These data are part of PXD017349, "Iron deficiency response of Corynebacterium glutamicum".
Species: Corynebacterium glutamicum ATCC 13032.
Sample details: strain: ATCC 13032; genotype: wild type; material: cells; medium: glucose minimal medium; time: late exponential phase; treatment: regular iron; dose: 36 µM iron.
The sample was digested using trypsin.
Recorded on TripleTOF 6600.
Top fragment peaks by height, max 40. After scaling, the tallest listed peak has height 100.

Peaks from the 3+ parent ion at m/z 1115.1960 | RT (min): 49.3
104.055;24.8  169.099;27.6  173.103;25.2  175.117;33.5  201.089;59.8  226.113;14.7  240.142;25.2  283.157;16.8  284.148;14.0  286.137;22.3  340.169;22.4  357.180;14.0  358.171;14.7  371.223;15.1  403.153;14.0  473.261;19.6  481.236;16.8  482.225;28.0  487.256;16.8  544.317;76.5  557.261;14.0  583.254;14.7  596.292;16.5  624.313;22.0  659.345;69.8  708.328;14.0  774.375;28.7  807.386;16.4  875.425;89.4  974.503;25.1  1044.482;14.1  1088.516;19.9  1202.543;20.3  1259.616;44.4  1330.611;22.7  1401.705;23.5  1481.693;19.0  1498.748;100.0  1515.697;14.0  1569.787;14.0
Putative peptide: AEMAGGSLTAGNKQESIEAPAAGNNVTDDAVAQR
Certainty: 90%
Theoretical neutral mass: 3342.5746 Da | Precursor error: -2.5 ppm | Intensity explained: 62% | Bond coverage: 12 of 33 | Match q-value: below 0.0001 | Precursor neutral mass: 3342.566 Da | Order not shown by the fragments: A1-E2, M3-E18, P20-A21, G23-N24, A30-Q33
Ions assigned:
104.055;24.8 [imm(M)]  169.099;27.6 [int AP]  173.103;25.2 [?]  175.117;33.5 [y1]  201.089;59.8 [b2]  226.113;14.7 [?]  240.142;25.2 [?]  283.157;16.8 [?]  284.148;14.0 [?]  286.137;22.3 [?]  340.169;22.4 [?]  357.180;14.0 [int DAVA]  358.171;14.7 [?]  371.223;15.1 [?]  403.153;14.0 [?]  473.261;19.6 [?]  481.236;16.8 [?]  482.225;28.0 [?]  487.256;16.8 [?]  544.317;76.5 [y5]  557.261;14.0 [?]  583.254;14.7 [?]  596.292;16.5 [?]  624.313;22.0 [?]  659.345;69.8 [y6]  708.328;14.0 [?]  774.375;28.7 [y7]  807.386;16.4 [?]  875.425;89.4 [y8]  974.503;25.1 [y9]  1044.482;14.1 [?]  1088.516;19.9 [y10]  1202.543;20.3 [?]  1259.616;44.4 [y12]  1330.611;22.7 [y13]  1401.705;23.5 [?]  1481.693;19.0 [y15-NH3]  1498.748;100.0 [y15]  1515.697;14.0 [b16-NH3]  1569.787;14.0 [y16]